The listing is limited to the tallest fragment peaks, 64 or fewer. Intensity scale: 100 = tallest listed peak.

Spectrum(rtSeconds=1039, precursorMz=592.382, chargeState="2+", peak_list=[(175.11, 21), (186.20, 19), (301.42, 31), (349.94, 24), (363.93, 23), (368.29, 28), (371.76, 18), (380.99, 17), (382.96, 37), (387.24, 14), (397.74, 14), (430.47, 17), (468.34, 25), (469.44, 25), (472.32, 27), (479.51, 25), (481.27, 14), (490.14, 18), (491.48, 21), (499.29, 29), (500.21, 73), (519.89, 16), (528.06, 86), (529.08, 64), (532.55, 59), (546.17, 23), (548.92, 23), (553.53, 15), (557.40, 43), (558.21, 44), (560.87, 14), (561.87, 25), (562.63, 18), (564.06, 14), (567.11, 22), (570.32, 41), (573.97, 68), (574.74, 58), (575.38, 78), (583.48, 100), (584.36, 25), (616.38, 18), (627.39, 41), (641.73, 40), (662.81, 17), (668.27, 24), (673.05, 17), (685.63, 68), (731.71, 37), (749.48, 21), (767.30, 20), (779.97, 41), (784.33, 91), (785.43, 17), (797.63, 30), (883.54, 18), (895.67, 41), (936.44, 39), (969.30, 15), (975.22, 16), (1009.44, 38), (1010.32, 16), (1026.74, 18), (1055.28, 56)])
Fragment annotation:
y(1)+ +R 175.11
y(3)+ +IV 387.24
y(5)+ +AV 557.40
y(6)+ +K 685.63
y(7)+ +V 784.33
y(8)+ +V 883.54
y(9)++ +D 500.21
b(2)+ +KG 186.20
b(5)+ +DVV 499.29
b(6)+ +K 627.39
b(8)+ +AV 797.63
y(4)-H2O+ 468.34
b(5)-H2O+ 481.27
prec-H2O++ 583.48
y(7)+ 13C 785.43
Peptide call: KGDVVKAVIVR, probability 99%
Mods: none
Formula: C53H98N16O14
Calculated monoisotopic mass: 1182.7448 Da
Matched intensity: 29%
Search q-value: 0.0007
From protein: Large ribosomal subunit protein uL14 (rplN, A0A2T5IP84)
Protein's organism: Trichococcus patagoniensis
Order not fixed by the main ion series: K1-G2, A7-V8, I9-V10

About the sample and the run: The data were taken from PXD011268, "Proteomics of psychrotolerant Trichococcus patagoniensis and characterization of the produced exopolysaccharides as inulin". Sample from Trichococcus patagoniensis. The study examines cold adaptation in the psychrotolerant bacterium Trichococcus patagoniensis, which grows best at 30 °C but can grow below 0 °C and produces exopolysaccharide in the cold. Proteomes of cells grown at 0 °C and 30 °C were compared in quadruplicate cultures. Each sample was split into 4 gel slices, and the exopolysaccharide was characterised. The sample: strain: DSM 18806T; material: cells; treatment: growth at 0 °C; extract: French press lysate, in-gel tryptic digest; fraction: gel slice d. The peptides result from digestion with trypsin. Measured on LTQ Orbitrap (CID). Fragment m/z values are accurate only to about 0.5.